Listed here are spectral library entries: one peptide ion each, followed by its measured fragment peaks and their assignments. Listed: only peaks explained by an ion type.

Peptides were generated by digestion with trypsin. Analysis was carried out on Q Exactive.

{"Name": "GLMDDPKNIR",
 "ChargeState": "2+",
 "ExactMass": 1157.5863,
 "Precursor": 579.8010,
 "mz_values": [143.12,158.09,171.11,175.12,185.09,200.14,213.09,219.08,226.16,228.13,247.07,288.20,314.20,340.20,362.10,371.71,385.22,402.25,429.22,453.28,494.75,530.34,610.37,627.39,742.42,839.44,857.45,988.49],
 "intensity_values": [364,15,104,140,35,63,29,18,58,30,60,36,264,25,71,18,32,83,19,19,71,75,87,1000,83,23,113,86],
 "assignment": ["a2","y1-NH3","b2","y1","internal-DP-CO","internal-NI-CO","internal-DP","internal-MD-CO","internal-PK","internal-NI","internal-MD","y2","y5++","internal-PKN","internal-MDD","y6++","y3-NH3","y3","y7++","internal-PKNI","y8++","y4","y5-NH3","y5","y6","y7-H2O","y7","y8"]}
Reliability: high, 99%

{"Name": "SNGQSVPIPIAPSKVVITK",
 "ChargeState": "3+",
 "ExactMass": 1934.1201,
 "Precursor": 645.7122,
 "mz_values": [129.10,130.09,147.11,185.06,202.08,241.09,242.08,248.16,255.11,259.10,273.12,282.18,284.16,313.19,370.13,436.29,460.31,471.80,576.87,624.41,774.51,871.56,942.60,1152.74,1362.87],
 "intensity_values": [1000,162,221,221,448,87,88,240,281,397,114,496,117,192,143,163,124,273,878,259,87,716,475,560,85],
 "assignment": ["y1-H2O","y1-NH3","y1","b2-NH3","b2","b3-H2O","b3-NH3","y2","internal-GQS-H2O","b3","internal-GQS","internal-PIA","internal-SVP","internal-PSK","b4-NH3","y8++","y4","y9++","y11++","y12-H2O++","y7","y8","y9","y11","y13"]}
Reliability: high, 99%

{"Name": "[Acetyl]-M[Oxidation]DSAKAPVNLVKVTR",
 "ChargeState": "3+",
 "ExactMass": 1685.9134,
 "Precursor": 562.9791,
 "mz_values": [162.06,175.12,190.05,241.08,252.17,259.14,276.17,305.08,311.17,328.11,358.20,374.10,375.23,396.26,424.26,445.14,486.30,503.33,513.33,548.85,598.28,602.40,644.28,662.28,715.49,812.49,829.52,858.40,972.45,1008.61,1025.65,1096.68],
 "intensity_values": [132,483,942,179,82,76,186,157,175,92,156,102,430,84,94,123,97,1000,274,130,222,727,85,296,244,80,438,81,86,77,615,187],
 "assignment": ["a1","y1","b1","b2-CH4SO","y4++","y2-NH3","y2","b2","internal-PVN","b3-CH4SO","y3-NH3","b3-H2O","y3","internal-KAPV","internal-PVNL","b4-H2O","y4-NH3","y4","y9++","y10++","b6-CH4SO","y5","b6-H2O","b6","y6","y7-NH3","y7","b8","b9","y9-NH3","y9","y10"]}
Reliability: high, 99%

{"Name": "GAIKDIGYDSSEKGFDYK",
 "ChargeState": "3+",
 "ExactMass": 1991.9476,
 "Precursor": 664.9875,
 "mz_values": [120.08,129.07,129.10,130.09,136.08,147.08,147.11,242.15,286.14,292.17,310.18,320.12,336.12,357.22,425.20,448.22,485.27,598.36,611.28,629.29,655.38,757.39,886.43,933.47,973.46,1060.51,1175.52],
 "intensity_values": [122,49,1000,147,329,23,223,34,48,54,383,46,24,50,35,56,96,37,28,111,45,67,22,25,41,35,32],
 "assignment": ["imm F","b2","y1-H2O","y1-NH3","imm Y","y2-NH3++","y1","b3","internal-DIG","y2-H2O","y2","internal-GFD","internal-GYD","internal-IKD","y3","internal-KGFD","b5","b6","y5-H2O","y5","b7","y6","y7","b9","y8","y9","y10"]}
Reliability: high, 99%

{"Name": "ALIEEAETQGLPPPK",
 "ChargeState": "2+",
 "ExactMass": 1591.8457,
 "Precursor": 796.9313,
 "mz_values": [129.10,130.09,143.12,147.11,157.13,167.12,171.11,173.09,185.13,195.11,199.18,201.09,203.10,211.14,212.10,213.09,215.14,226.16,227.18,230.11,231.10,241.08,243.13,244.17,259.09,298.21,312.12,323.21,330.13,341.22,372.18,420.26,427.26,438.27,443.21,556.30,608.38,627.33,736.44,837.49,966.53,1037.56,1166.62,1295.64],
 "intensity_values": [194,23,18,50,170,18,16,27,235,75,27,61,15,24,26,39,88,49,18,27,34,32,114,189,41,55,42,31,58,417,41,38,23,1000,37,19,35,17,16,44,29,44,24,18],
 "assignment": ["y1-H2O","y1-NH3","internal-GL-CO","y1","a2","b2-H2O","internal-GL","internal-EA-CO","b2","internal-PP","internal-LI-CO","internal-EA","internal-ET-CO","internal-LP","internal-TQ-H2O","internal-ET-H2O","internal-IE-CO","y2-H2O","internal-LI","internal-TQ","internal-ET","internal-EE-H2O","internal-IE","y2","internal-EE","b3","internal-EEA-H2O","y3-H2O","internal-EEA","y3","internal-IEE","y4-H2O","b4","y4","internal-IEEA","b5","y6","b6","y7","y8","y9","y10","y11","y12"]}
Reliability: high, 99%

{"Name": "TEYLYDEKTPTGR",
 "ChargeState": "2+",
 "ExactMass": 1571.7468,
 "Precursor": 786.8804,
 "mz_values": [136.08,141.07,158.09,159.08,171.11,175.12,199.11,203.10,213.09,231.10,232.14,240.13,245.08,249.16,258.14,265.12,275.10,277.15,279.10,293.11,333.19,376.15,392.18,394.16,394.71,408.14,413.21,430.24,452.23,479.25,489.23,507.24,513.28,514.27,521.23,524.76,531.29,533.76,536.24,555.25,590.30,659.38,671.83,736.36,770.41,771.41,885.44,886.43,903.45,1048.51,1066.52,1161.60,1179.60,1342.66],
 "intensity_values": [490,16,21,33,16,96,24,340,40,1000,37,75,34,247,24,40,14,149,46,40,27,68,30,574,18,39,57,408,23,41,26,55,23,18,15,17,249,87,17,24,48,252,68,16,50,34,37,38,405,36,515,16,174,96],
 "assignment": ["imm Y","internal-TG-H2O","y1-NH3","internal-TG","internal-TP-CO","y1","internal-TP","a2","b2-H2O","b2","y2","internal-EK-H2O","internal-DE","internal-YL-CO","internal-EK","internal-EY-CO","internal-EY-H2O","internal-YL","internal-YD","internal-EY","y3","b3-H2O","internal-LYD","b3","y7++","internal-YDE","y4-NH3","y4","y8++","a4","b4-H2O","b4","y5-H2O","y5-NH3","internal-LYDE","y9-H2O++","y5","y9++","internal-YDEK","internal-YLYD","y10++","y6","y11++","y12++","y7-H2O","y7-NH3","y8-H2O","y8-NH3","y8","y9-H2O","y9","y10-H2O","y10","y11"]}
Reliability: high, 99%